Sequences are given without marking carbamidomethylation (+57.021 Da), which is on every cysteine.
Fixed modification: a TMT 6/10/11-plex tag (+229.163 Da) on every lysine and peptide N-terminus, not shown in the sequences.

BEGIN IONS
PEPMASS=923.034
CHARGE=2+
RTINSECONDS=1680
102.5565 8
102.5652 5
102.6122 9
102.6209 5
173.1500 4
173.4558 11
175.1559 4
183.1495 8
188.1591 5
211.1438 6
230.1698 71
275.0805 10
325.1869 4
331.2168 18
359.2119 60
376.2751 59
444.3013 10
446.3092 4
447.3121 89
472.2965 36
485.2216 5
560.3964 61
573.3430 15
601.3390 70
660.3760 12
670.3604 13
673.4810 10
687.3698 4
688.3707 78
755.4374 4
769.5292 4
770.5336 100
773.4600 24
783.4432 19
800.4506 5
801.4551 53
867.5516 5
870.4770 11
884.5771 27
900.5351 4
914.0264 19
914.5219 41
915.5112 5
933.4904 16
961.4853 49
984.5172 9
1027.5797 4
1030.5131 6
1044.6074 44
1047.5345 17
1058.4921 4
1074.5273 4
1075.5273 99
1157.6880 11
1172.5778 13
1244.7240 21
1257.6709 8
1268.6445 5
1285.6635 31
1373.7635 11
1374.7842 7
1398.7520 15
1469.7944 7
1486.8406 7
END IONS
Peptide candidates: {"ELESICNPIIAK": "very strong, 99%"}
Chemical formula: C76[13C]8H143N17[15N]2O24S; Share of listed intensity explained: 91%; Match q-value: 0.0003; Order taken from the database: none
Peak labels: 770.5336 y5, 1075.5273 b7, 447.3121 y2, 688.3707 b4, 230.1698 intact tag, 601.3390 b3, 560.3964 y3, 359.2119 b1, 376.2751 y1, 801.4551 b5, 961.4853 b6, 1044.6074 y7, 914.5219 p-NH3++, 472.2965 b2, 1285.6635 b9, 884.5771 y6, 773.4600 a5, 1244.7240 y9, 783.4432 b5-H2O, 914.0264 p-H2O++, 331.2168 a1, 1047.5345 a7, 933.4904 a6, 1398.7520 b10, 573.3430 a3, 670.3604 b4-H2O, 1172.5778 b8, 660.3760 a4, 1373.7635 y10, 1157.6880 y8, 444.3013 a2, 673.4810 y4, 275.0805 int CN, 183.1495 int PI-CO, 1257.6709 a9, 1486.8406 y11, 1469.7944 b11, 211.1438 int PI, 1268.6445 b9-NH3, 867.5516 y6-NH3, 1027.5797 y7-NH3, 1058.4921 b7-NH3, 325.1869 int NPI

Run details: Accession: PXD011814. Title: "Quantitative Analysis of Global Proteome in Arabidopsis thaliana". The sample material stems from Arabidopsis thaliana. The sample: material: seedling. Proteolysis: trypsin. For these measurements the instrument was Q Exactive and fragmentation was done by HCD.